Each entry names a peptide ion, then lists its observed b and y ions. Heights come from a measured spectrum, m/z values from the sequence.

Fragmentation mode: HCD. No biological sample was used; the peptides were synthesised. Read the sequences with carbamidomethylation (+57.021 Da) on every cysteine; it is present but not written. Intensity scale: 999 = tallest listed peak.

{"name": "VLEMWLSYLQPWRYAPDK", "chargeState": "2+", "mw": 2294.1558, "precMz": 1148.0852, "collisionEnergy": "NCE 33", "mz_values": [147.113, 213.160, 262.140, 342.202, 359.193, 430.230, 473.243, 593.293, 659.322, 749.394, 762.386, 772.406, 818.928, 859.438, 911.967, 935.473, 977.488, 1022.502, 1032.526, 1042.009, 1135.586, 1160.585, 1273.669, 1436.732, 1523.764, 1636.848, 1822.927, 1936.978, 1953.968], "intensity_values": [160, 340, 130, 629, 979, 140, 250, 70, 300, 120, 40, 160, 40, 50, 90, 60, 120, 40, 999, 70, 40, 310, 310, 250, 569, 260, 120, 180, 30], "label": ["y1", "b2", "y2", "b3", "y3", "y4", "b4", "y5", "b5", "y6", "y12²⁺", "b6", "y13²⁺", "b7", "y14²⁺", "y7", "y15²⁺", "b8", "y8", "y16²⁺", "b9", "y9", "y10", "y11", "y12", "y13", "y14", "b15", "y15"]}

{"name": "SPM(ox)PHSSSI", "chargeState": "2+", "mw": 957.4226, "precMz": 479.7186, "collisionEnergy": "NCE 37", "mz_values": [110.071, 132.102, 185.092, 219.134, 283.623, 306.166, 327.139, 332.127, 370.655, 436.203, 530.257, 566.239, 627.310, 653.271, 740.303, 774.345, 827.335], "intensity_values": [290, 929, 400, 999, 470, 60, 380, 80, 110, 260, 619, 210, 679, 170, 110, 130, 80], "label": ["imm H", "y1", "b2", "y2", "b5²⁺", "y3", "b6²⁺", "b3", "b7²⁺", "y8²⁺", "y5", "b5", "y6", "b6", "b7", "y7", "b8"]}

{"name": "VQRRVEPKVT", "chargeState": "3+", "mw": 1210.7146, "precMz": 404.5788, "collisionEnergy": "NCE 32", "mz_values": [120.066, 219.134, 270.672, 320.206, 384.235, 384.727, 433.254, 497.301, 546.835, 768.448], "intensity_values": [180, 20, 40, 10, 20, 330, 110, 999, 50, 10], "label": ["y1", "y2", "b4²⁺", "b5²⁺", "b3", "b6²⁺", "b7²⁺", "b8²⁺", "b9²⁺", "b6"]}

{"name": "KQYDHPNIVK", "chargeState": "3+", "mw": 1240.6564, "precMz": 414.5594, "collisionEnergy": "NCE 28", "mz_values": [147.113, 246.181, 257.161, 285.684, 336.659, 354.214, 359.265, 385.185, 411.727, 442.206, 473.308, 493.259, 498.749, 535.251, 570.361, 672.310, 707.420, 822.447, 883.406, 985.510, 996.490], "intensity_values": [721, 215, 38, 911, 152, 164, 114, 25, 38, 999, 265, 329, 443, 278, 847, 392, 63, 76, 38, 13, 38], "label": ["y1", "y2", "b2", "y5²⁺", "b5²⁺", "y6²⁺", "y3", "b6²⁺", "y7²⁺", "b7²⁺", "y4", "y8²⁺", "b8²⁺", "b4", "y5", "b5", "y6", "y7", "b7", "y8", "b8"]}

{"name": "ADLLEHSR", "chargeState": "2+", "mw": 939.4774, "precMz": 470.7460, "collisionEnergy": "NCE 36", "mz_values": [175.119, 187.071, 262.151, 264.630, 300.155, 321.172, 377.714, 399.210, 435.227, 528.253, 641.337, 754.421, 869.448], "intensity_values": [270, 220, 220, 20, 170, 200, 60, 649, 20, 999, 909, 220, 90], "label": ["y1", "b2", "y2", "y4²⁺", "b3", "y5²⁺", "y6²⁺", "y3", "y7²⁺", "y4", "y5", "y6", "y7"]}